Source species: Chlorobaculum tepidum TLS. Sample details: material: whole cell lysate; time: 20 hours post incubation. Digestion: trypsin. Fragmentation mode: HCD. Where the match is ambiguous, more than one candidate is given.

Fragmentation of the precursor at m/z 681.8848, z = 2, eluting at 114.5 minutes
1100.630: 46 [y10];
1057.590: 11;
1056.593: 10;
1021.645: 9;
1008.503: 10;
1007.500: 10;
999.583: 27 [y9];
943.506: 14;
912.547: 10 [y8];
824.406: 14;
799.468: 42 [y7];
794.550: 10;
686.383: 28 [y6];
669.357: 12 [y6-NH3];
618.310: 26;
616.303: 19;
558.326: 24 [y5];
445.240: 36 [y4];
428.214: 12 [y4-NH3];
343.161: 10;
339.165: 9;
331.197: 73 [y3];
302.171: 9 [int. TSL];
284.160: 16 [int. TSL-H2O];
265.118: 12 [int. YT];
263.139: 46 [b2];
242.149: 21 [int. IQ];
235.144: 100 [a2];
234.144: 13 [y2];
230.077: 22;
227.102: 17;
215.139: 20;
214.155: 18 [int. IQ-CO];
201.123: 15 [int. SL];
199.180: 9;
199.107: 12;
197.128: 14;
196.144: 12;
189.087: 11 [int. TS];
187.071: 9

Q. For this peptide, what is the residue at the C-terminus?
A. Lysine, K.

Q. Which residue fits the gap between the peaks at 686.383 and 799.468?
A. The interval measures 113.085 and matches leucine or isoleucine (L/I), residue mass 113.084.

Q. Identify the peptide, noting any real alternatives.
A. VYTSLIQLNPSK
Confidence: 99%
Also possible: none in contention

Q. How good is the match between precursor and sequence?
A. Computed m/z 681.8850, giving -0.3 ppm error.

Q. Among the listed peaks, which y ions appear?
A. y2, y3, y4, y5, y6, y7, y8, y9 and y10.

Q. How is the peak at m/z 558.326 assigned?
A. Identity of m/z 558.326: y5 - the last 5 residues (LNPSK), charge 1+.

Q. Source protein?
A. Uncharacterized protein (CT1346, Q8KCR7), residues 165 to 176.